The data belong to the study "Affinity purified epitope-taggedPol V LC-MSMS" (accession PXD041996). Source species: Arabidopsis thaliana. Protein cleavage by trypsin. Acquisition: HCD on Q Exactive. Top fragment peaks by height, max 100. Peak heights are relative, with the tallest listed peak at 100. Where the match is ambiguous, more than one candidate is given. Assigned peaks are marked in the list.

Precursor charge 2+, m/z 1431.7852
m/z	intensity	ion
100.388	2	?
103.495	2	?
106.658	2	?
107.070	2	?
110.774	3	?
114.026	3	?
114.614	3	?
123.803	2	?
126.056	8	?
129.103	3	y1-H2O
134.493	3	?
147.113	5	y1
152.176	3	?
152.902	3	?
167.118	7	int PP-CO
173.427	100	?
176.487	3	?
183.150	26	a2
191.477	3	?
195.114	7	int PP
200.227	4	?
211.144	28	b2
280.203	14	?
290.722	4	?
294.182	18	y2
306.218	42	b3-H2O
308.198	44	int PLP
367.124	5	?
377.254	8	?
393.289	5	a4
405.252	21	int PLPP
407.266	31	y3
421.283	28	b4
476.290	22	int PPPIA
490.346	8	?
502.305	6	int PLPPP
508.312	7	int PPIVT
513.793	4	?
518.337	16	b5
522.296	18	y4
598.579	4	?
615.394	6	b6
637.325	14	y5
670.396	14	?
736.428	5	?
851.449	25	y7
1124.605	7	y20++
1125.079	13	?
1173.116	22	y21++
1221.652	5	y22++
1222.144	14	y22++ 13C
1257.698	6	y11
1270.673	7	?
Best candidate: LPLPPPPPIAPEEQEPPIVTLDDLFK
Est. probability: 0.90
Formula: C136H212N28O39
Mass error: +3.2 ppm
Intensity explained: 65%
Backbone bonds with an ion: 11 of 25
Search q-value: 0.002
Observed mass: 2861.556 Da
Residues whose order the peaks leave open: L1-P2, L3-P4, P7-E15, P16-V19, T20-L21